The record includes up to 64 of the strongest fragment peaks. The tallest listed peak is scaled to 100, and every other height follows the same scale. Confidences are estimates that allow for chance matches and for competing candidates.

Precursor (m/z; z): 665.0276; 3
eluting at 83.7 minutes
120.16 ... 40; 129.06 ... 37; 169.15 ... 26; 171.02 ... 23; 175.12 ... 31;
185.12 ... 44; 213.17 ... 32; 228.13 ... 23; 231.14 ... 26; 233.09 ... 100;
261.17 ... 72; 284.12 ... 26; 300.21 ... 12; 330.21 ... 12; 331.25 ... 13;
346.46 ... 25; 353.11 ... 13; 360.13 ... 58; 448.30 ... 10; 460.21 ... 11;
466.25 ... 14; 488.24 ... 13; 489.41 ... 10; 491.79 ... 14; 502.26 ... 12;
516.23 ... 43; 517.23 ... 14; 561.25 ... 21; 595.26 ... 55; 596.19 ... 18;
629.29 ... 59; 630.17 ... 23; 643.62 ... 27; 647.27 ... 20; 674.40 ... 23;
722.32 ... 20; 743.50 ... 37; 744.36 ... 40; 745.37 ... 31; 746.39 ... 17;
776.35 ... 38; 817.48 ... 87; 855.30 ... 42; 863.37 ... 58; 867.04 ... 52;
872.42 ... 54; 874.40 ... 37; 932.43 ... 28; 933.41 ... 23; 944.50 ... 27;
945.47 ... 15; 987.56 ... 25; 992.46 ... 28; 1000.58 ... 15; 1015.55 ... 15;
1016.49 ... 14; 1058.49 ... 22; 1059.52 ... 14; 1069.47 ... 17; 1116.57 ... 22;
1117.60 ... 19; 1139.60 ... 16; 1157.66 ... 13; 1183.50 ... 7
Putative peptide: M(+15.99)LVFGQDKAIEALTEAIK
Probability: 0.99
Elemental formula: C89H149N21O28S
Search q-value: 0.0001
Measured neutral mass: 1992.061 Da
Interpreted peaks: a2 at 233.09, y15 2+ at 817.48, b2 at 261.17, b3 at 360.13, y16 2+ at 867.04, y14 2+ at 744.36, immonium F at 120.16, y8 at 874.40, y1-H2O at 129.06, y9 at 987.56, y6 at 674.40, y10 at 1058.49, y5 at 561.25, y10 M+1 at 1059.52, y3 at 331.25, y4 at 460.21

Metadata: The peptides result from digestion with trypsin. Mass spectrometer: Orbitrap Fusion. Fragmentation method: HCD. Fragment m/z values are accurate only to about 0.5.